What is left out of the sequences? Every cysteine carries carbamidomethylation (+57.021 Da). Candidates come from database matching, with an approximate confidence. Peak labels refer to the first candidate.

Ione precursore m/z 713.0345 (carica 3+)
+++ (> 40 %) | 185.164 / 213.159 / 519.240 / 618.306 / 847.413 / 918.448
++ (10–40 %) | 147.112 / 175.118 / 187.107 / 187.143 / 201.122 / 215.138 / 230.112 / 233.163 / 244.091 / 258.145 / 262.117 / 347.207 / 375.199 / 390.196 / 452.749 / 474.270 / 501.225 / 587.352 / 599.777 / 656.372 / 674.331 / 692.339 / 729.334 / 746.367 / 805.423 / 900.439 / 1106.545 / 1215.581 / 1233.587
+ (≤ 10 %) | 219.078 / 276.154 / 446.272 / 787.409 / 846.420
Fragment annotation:
y1	147.112
y2	276.154
y3	390.196
y4	519.240
y5	618.306
y6	746.367
y7	847.413
y8	918.448
y11	1233.587
b2	213.159
b5	474.270
b6	587.352
b8	805.423
b11	1106.545
y2-H2O	258.145
y4-H2O	501.225
y6-NH3	729.334
y8-H2O	900.439
y11-H2O	1215.581
b7-H2O	656.372
b8-H2O	787.409
a2	185.164
a5	446.272
VS internal	187.107
IS internal	201.122
SM internal	219.078
TQ internal	230.112
EN internal	244.091
GGF internal	262.117
GGFI internal	375.199
Top candidate: IVGGFISMVSDLATQVENEK
Reliability: 0.99
Mods: none | Precursor mass error: +2.1 ppm | Explained intensity: 87% | Backbone bonds with an ion: 14 of 19 | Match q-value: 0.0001 | Protein: Intraflagellar transport protein 20 homolog (TRIADDRAFT_57229, B3RYV5)

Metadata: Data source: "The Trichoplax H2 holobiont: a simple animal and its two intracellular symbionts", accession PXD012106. The sample derives from Trichoplax sp. H2. The sample: material: whole animals. Enzyme: trypsin. Acquired on Q Exactive with HCD.